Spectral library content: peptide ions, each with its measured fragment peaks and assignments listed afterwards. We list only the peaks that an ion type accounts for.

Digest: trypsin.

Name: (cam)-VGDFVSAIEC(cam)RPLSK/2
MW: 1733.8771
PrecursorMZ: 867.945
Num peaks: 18
120.0807 9 imm F
129.1022 88 a1
130.0855 4 y1-NH3
147.1128 6 y1
186.1230 5 a2
214.1186 12 b2
234.1439 6 y2
329.1451 94 b3
448.2184 33 a4
476.2141 58 b4
575.2828 11 b5
760.4098 19 y6
889.4509 36 y7
1002.5403 29 y8
1073.5835 29 y9
1160.6061 100 y10
1259.6672 34 y11
1578.7716 8 y14
How sure: 0.90

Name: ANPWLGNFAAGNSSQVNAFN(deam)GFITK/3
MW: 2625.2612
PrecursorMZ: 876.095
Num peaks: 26
159.0893 8 imm W
283.1432 10 b3
361.2397 31 y3
441.2185 32 y8-NH3 2+
452.1926 18 b4-NH3
469.2189 22 b4
565.2781 22 b5-NH3
565.3249 46 y5
582.3043 24 b5
622.2904 9 b6-NH3
680.3494 36 y6
698.3459 8 y13-H2O 2+
715.3644 19 PWLGNF internal
753.3806 8 b7
827.4377 48 y7
898.4750 42 y8
954.4518 12 b9-NH3
971.4880 9 b9
995.4937 16 y9-NH3
1012.5222 100 y9
1094.5723 9 y10-NH3
1111.5862 43 y10
1222.6133 13 y11-NH3
1326.6715 17 y12
1396.6810 8 y13-NH3
2441.2134 8 y23
How sure: 0.98

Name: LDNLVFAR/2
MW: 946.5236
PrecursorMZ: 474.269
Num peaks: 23
72.0809 26 imm V
86.0964 100 imm L/I
87.0554 12 imm N
88.0394 3 imm D
120.0808 48 imm F
158.0922 4 y1-NH3
175.1190 13 y1
200.1396 5 NL-CO internal
201.1234 10 a2
228.1335 3 NL internal
229.1163 10 b2
230.0777 2 DN internal
246.1562 2 y2
343.1603 10 b3
376.1982 2 y3-NH3
393.2238 16 y3
428.2506 3 a4
456.2402 1 b4
492.2926 24 y4
605.3728 7 y5
719.4189 13 y6
817.4180 1 y7-NH3
834.4469 7 y7
How sure: 0.99